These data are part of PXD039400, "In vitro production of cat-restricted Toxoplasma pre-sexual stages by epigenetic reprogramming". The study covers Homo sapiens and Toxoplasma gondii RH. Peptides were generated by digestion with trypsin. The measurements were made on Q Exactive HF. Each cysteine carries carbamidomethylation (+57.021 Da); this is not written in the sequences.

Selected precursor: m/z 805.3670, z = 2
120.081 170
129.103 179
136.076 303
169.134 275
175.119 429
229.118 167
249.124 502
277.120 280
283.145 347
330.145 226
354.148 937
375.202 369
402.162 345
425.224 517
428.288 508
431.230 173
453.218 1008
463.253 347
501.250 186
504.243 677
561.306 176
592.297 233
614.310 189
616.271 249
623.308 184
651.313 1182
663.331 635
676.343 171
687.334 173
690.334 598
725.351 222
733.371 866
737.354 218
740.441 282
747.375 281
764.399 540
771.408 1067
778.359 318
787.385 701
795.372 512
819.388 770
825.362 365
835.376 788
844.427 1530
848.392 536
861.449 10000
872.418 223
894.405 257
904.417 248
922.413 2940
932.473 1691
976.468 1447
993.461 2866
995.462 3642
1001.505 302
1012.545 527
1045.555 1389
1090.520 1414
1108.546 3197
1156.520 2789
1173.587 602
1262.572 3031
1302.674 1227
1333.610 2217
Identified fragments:
120.081,imm(F)
175.119,y1+
249.124,a2+
277.120,b2+
330.145,b3-H2O+
375.202,y3+
431.230,y7++
504.243,y4+
651.313,y5+
687.334,internal-PLFEAE
747.375,y6-NH3+
764.399,y6+
844.427,y7-NH3+
861.449,y7+
976.468,y8+
1090.520,y9+
1262.572,y11+
1333.610,y12+
Candidate peptides:
  EFAGDNDPLFEAER (prob. 90%)
Modified residues: none
Molecular formula: C70H100N18O26
Precursor mass error: +8.6 ppm
Share of listed intensity explained: 41%
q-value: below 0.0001
Neutral mass: 1608.719 Da
Residues whose order the peaks leave open: E1-F2, G4-D5, A12-E13